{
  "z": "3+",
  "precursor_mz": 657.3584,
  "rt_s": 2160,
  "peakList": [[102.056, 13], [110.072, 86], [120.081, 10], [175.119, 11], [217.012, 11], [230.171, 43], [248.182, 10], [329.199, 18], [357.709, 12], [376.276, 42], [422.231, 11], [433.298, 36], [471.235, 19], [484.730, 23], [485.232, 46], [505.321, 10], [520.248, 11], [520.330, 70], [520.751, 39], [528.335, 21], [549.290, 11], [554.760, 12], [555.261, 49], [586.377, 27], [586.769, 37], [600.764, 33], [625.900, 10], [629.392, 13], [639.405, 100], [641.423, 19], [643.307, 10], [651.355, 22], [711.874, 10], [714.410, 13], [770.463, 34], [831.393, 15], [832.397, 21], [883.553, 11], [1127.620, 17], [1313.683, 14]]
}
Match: (+229.16)-ANLIELEDEGHSGK(+229.16) 99%
Molecular formula: C79[13C]8H142N20[15N]2O29 | Mass error: +0.6 ppm | From protein: Kinase D-interacting substrate of 220 kDa (Kidins220, Q9EQG6) | Protein positions: 1604-1617 | Protein's organism: Rattus norvegicus | Precursor neutral mass: 1969.053 Da | Residues the ladder does not order: A1-L3, E7-D8
Annotated peaks:
imm(E)	102.056
imm(H)	110.072
cleaved tag	230.171
y4++	329.199
y5++	357.709
y1	376.276
y6++	422.231
y2	433.298
y7-NH3++	471.235
y3	520.330
b3	528.335
b4	641.423
precursor-H2O+++	651.355
y5	714.410
b5	770.463
b6	883.553
b8	1127.620
b10	1313.683

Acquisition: The biological material was derived from Rattus norvegicus. Sample conditions: material: adenohypophysis; multiplexed conditions: negative control and GnRH (gonadorelin) treated. Proteins were cut into peptides with trypsin. Acquisition details: instrument Q Exactive HF, fragmentation HCD.